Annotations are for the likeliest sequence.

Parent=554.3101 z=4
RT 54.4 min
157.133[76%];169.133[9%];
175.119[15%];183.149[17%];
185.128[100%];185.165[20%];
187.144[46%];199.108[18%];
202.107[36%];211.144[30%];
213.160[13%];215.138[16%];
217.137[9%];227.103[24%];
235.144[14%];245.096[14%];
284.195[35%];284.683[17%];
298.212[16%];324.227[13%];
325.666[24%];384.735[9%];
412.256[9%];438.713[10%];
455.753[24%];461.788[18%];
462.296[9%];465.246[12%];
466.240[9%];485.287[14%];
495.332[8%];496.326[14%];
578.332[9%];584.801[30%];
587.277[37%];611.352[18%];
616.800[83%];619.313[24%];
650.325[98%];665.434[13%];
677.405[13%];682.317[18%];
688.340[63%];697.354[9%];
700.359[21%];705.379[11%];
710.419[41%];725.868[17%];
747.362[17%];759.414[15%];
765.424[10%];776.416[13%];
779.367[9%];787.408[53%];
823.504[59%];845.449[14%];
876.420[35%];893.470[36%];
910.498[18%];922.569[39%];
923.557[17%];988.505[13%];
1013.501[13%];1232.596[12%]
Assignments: 175.119 = y_1, 495.332 = b_5, 619.313 = y_11++, 665.434 = b_7, 697.354 = y_13++, 725.868 = y_14++, 765.424 = y_6
Peptide: GKVPLIGVGGVGTGQEAYDKIR (90%)
Modifications: none
Elemental formula: C98H164N28O30
Calculated mass: 2213.2168 Da
Error: -2.5 ppm
Share of listed intensity explained: 6%
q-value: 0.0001
Protein match: Dihydroorotate dehydrogenase (quinone), mitochondrial (Esi_0000_0145, D8LB11)
Position in protein: 387-408
Species: Ectocarpus siliculosus
Precursor neutral mass: 2213.211 Da
Order not shown by the fragments: G1-L5, I6-G7, G10-V11, G12-E16, A17-I21
Further peaks fit a co-eluting peptide: ALVLVDHLVK, 2+, precursor 553.85. Ions: 185.128 = b_2, 284.195 = b_3, 496.326 = y_4, 611.352 = y_5, 710.419 = y_6, 823.504 = y_7, 922.569 = y_8

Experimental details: The sample material stems from Ectocarpus siliculosus. Sample details: strain: Ec32; material: histones from isolated nuclei; extract: acid-extracted histones, SDS-PAGE gel band, protease digest. Proteins were cut into peptides with trypsin. How were the spectra acquired? On Q Exactive HF-X, using HCD.